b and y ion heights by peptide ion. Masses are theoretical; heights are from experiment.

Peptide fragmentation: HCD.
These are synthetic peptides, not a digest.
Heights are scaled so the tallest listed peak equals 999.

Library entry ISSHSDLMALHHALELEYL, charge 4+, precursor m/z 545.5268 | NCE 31
821.904: 999 = b(15) 2+
132.102: 431 = y(1)
700.841: 329 = b(13) 2+
295.165: 279 = y(2)
878.446: 265 = b(16) 2+
757.383: 249 = b(14) 2+
548.272: 242 = b(15) 3+
942.967: 211 = b(17) 2+
665.322: 146 = b(12) 2+
585.966: 71 = b(16) 3+
627.273: 63 = b(6)
740.357: 62 = b(7)
942.435: 57 = b(9)
871.398: 50 = b(8)
1192.578: 48 = b(11)
666.334: 42 = y(5)
425.214: 42 = b(4)
1055.519: 38 = b(10)
628.981: 34 = b(17) 3+
505.258: 31 = b(14) 3+
596.793: 27 = b(11) 2+
467.563: 26 = b(13) 3+
512.246: 26 = b(5)
201.123: 21 = b(2)
1329.637: 9 = b(12)
877.943: 9 = y(15) 2+
471.721: 7 = b(9) 2+
1400.674: 7 = b(13)
683.335: 5 = b(18) 3+
424.208: 4 = y(3)
1642.801: 4 = b(15)

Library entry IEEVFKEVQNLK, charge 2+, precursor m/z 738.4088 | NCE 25
617.346: 999 = y(10) 2+
372.177: 603 = b(3)
1005.573: 572 = y(8)
730.409: 566 = y(6)
681.867: 431 = y(11) 2+
243.134: 429 = b(2)
858.504: 361 = y(7)
471.245: 283 = b(4)
552.824: 212 = y(9) 2+
147.113: 211 = y(1)
601.367: 197 = y(5)
374.240: 168 = y(3)
1233.684: 144 = y(10)
618.313: 144 = b(5)
1104.641: 138 = y(9)
502.298: 138 = y(4)
260.197: 123 = y(2)
608.814: 117 = b(10) 2+
974.519: 104 = b(8)
875.451: 103 = b(7)
1102.578: 94 = b(9)
1329.705: 93 = b(11)
1216.621: 88 = b(10)
503.290: 72 = y(8) 2+
665.356: 63 = b(11) 2+
746.408: 58 = b(6)
551.793: 33 = b(9) 2+
1362.726: 14 = y(11)
429.756: 8 = y(7) 2+

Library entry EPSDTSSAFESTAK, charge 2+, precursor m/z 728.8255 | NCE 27
927.442: 999 = y(9)
840.410: 751 = y(8)
1028.490: 446 = y(10)
682.341: 425 = y(6)
753.378: 407 = y(7)
406.230: 278 = y(4)
664.304: 221 = y(13) 2+
535.272: 215 = y(5)
1230.548: 206 = y(12)
1143.516: 127 = y(11)
319.198: 103 = y(3)
218.150: 95 = y(2)
147.113: 68 = y(1)
227.103: 29 = b(2)
615.778: 25 = y(12) 2+
514.748: 25 = y(10) 2+
530.209: 21 = b(5)
775.310: 15 = b(8)
1051.422: 11 = b(10)
617.241: 10 = b(6)
429.162: 10 = b(4)
922.379: 10 = b(9)
704.273: 9 = b(7)
314.135: 8 = b(3)

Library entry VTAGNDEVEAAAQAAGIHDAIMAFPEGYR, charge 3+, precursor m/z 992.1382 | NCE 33
621.299: 999 = y(5)
1406.652: 625 = y(12)
970.445: 607 = y(8)
1095.026: 600 = y(21) 2+
1154.566: 476 = y(10)
1269.593: 474 = y(11)
768.367: 465 = y(6)
994.986: 428 = y(19) 2+
201.123: 428 = b(2)
1030.505: 402 = y(20) 2+
959.467: 398 = y(18) 2+
839.405: 391 = y(7)
1576.758: 367 = y(14)
395.204: 303 = y(3)
1144.560: 287 = y(22) 2+
1083.529: 280 = y(9)
175.119: 276 = y(1)
703.830: 239 = y(12) 2+
1647.795: 235 = y(15)
859.920: 224 = y(16) 2+
824.401: 186 = y(15) 2+
558.252: 158 = b(6)
923.949: 139 = y(17) 2+
687.294: 133 = b(7)
1209.081: 131 = y(23) 2+
1718.832: 129 = y(16)
524.246: 120 = y(4)
788.882: 117 = y(14) 2+
1519.736: 110 = y(13)
786.363: 87 = b(8)
443.225: 86 = b(5)
1266.595: 86 = y(24) 2+
1352.127: 65 = y(26) 2+
329.182: 62 = b(4)
338.182: 39 = y(2)

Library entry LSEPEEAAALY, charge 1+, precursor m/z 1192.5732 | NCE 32
827.378: 999 = b(8)
898.415: 930 = b(9)
756.341: 688 = b(7)
863.415: 466 = y(8)
685.304: 434 = b(6)
330.166: 160 = b(3)
1011.499: 150 = b(10)
295.165: 125 = y(2)
201.123: 121 = b(2)
637.319: 96 = y(6)